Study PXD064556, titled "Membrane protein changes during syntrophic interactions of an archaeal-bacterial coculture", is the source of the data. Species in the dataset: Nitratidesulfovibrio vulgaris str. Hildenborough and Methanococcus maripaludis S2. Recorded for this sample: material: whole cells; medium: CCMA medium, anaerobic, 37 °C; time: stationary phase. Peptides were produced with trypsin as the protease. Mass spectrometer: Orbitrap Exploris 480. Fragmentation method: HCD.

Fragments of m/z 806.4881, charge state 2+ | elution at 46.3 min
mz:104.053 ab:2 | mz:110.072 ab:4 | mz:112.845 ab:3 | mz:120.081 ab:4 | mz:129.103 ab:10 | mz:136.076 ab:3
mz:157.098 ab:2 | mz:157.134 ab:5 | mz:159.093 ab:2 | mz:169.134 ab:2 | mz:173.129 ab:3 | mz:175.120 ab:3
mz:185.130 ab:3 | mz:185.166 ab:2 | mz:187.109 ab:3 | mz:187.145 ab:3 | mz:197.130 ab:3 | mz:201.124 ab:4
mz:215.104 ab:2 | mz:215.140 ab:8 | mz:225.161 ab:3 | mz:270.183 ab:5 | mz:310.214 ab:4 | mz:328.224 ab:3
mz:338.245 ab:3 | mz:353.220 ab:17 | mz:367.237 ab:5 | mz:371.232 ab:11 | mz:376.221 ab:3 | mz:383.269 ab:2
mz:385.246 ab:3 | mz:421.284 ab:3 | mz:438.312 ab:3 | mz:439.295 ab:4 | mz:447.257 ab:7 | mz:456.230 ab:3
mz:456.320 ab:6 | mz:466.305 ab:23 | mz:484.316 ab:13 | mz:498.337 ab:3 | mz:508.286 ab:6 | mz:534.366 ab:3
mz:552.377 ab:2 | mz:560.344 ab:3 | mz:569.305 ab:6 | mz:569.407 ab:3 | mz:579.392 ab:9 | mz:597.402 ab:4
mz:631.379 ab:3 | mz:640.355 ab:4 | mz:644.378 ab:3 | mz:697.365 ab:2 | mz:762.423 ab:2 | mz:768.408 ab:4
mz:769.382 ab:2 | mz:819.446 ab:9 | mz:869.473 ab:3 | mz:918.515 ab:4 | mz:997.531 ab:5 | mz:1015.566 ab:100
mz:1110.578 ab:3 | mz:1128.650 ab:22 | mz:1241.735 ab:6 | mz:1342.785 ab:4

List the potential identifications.
GVLTLLPVGMAIAGATK (99%)

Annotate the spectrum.
104.053 (M immonium), 129.103 (a2), 157.098 (b2), 157.134 (int AI-CO), 169.134 (int PV-CO), 185.130 (int AI), 187.145 (int LT-CO), 197.130 (int PV), 215.140 (int LT), 270.183 (b3), 310.214 (int LPV), 328.224 (int LTL), 353.220 (b4-H2O), 367.237 (int LPVG), 371.232 (b4), 376.221 (y4), 447.257 (y5), 456.230 (int PVGMA), 456.320 (a5), 466.305 (b5-H2O), 484.316 (b5), 508.286 (y11++), 560.344 (y6), 569.407 (a6), 579.392 (b6-H2O), 597.402 (b6), 631.379 (y7), 762.423 (y8), 819.446 (y9), 918.515 (y10), 1015.566 (y11), 1128.650 (y12), 1241.735 (y13), 1342.785 (y14)

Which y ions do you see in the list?
y4, y5, y6, y7, y8, y9, y10, y11, y12, y13 and y14.

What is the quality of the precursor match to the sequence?
From the calculated m/z, 806.4788, an error of +11.6 ppm follows.